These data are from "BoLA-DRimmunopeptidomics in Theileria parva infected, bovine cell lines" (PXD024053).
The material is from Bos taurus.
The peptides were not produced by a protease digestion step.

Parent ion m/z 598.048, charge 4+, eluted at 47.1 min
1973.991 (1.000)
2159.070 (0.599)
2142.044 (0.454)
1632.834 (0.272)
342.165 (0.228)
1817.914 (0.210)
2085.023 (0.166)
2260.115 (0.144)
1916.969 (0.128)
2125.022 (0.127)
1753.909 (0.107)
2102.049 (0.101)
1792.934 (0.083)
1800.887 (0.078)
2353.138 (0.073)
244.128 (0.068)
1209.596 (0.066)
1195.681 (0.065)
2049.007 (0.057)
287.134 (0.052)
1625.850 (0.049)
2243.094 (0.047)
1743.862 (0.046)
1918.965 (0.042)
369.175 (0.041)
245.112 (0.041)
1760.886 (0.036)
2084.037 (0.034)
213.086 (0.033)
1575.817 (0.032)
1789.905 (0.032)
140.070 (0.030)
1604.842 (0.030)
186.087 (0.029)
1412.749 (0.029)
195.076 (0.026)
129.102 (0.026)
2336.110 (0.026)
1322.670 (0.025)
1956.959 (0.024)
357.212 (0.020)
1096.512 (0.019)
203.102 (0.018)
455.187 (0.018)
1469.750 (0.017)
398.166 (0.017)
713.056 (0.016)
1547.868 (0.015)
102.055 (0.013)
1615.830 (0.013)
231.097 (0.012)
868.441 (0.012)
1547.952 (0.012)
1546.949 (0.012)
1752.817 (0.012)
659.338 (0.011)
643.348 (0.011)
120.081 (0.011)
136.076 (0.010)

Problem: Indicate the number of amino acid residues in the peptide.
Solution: Length: 20 residues.

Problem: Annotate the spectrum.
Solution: 245.112 -> y2 +PE, 342.165 -> y3 +P, 1096.512 -> y9, 1209.596 -> y10 +L, 1322.670 -> y11 +L, 1469.750 -> y12 +F, 1625.850 -> y13 +R, 1753.909 -> y14 +Q, 1916.969 -> y15 +Y, 1973.991 -> y16 +G, 2102.049 -> y17 +Q, 2159.070 -> y18 +G, 2260.115 -> y19 +T, 231.097 -> b2 +ET, 1956.959 -> y16-NH3, 2084.037 -> y17-H2O, 2085.023 -> y17-NH3, 2142.044 -> y18-NH3, 2243.094 -> y19-NH3, 213.086 -> b2-H2O, 398.166 -> b4-H2O, 455.187 -> b5-H2O, 102.055 -> a1, 203.102 -> a2, 186.087 -> int(GQ), 287.134 -> int(TGQ), 120.081 -> imm. F, 136.076 -> imm. Y

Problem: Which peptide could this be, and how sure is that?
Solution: {"ETGQGYQRFLLYNRSPHPPE": 0.99}

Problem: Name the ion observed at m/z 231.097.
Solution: m/z 231.097 is b2: the first 2 residues (ET), charge 1+.

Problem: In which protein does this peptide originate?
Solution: Apolipoprotein M (APOM, F1MYX2), residues 164 to 183.

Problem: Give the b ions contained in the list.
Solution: b2.

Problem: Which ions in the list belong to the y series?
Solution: y2, y3, y9, y10, y11, y12, y13, y14, y15, y16, y17, y18 and y19.